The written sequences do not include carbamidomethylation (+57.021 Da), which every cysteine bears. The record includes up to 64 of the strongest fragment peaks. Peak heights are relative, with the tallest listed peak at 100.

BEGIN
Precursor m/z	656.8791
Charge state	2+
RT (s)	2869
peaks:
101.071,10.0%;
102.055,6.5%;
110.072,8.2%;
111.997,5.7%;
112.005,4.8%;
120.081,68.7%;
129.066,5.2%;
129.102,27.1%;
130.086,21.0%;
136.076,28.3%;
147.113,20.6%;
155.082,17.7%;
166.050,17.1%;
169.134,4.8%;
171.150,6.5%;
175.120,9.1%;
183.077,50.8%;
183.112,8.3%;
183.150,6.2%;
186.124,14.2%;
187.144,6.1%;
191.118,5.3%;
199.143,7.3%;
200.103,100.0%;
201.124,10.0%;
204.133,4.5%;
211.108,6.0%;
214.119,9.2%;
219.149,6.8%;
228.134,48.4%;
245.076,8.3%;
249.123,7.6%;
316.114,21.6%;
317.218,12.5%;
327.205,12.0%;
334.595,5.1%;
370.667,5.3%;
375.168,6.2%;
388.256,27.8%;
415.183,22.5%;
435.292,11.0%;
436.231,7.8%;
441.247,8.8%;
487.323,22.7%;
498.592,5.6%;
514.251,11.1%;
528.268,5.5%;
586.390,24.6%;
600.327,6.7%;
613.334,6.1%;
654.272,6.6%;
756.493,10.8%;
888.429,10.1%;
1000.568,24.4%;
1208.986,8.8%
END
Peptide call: AQIDEAVVVAGLK 0.99
Mods: none
Chemical formula: C58H101N15O19
Cleavages seen: 8 of 12
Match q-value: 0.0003
Protein match: Holliday junction branch migration complex subunit RuvB (ruvB, S6A4H2)
Ion assignments:
  147.113 y(1) +K
  317.218 y(3) +GL
  388.256 y(4) +A
  487.323 y(5) +V
  586.390 y(6) +V
  756.493 y(8) +AV
  1000.568 y(10) +DE
  200.103 b(2) +AQ
  129.102 y(1)-H2O
  130.086 y(1)-NH3
  183.077 b(2)-NH3
  316.114 int DEA
  415.183 int DEAV
  101.071 immonium Q
  102.055 immonium E
Likely co-fragmented peptide: INVVM(ox)QTAFFK [z=2] - b(2) 228.134, b(3) 327.205, y(3) 441.247, y(5) 613.334, y(7) 888.429

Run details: Recorded for this sample: organism: Treponema pedis; material: cell pellet. Proteolysis was carried out with trypsin. Instrument for these spectra: Q Exactive.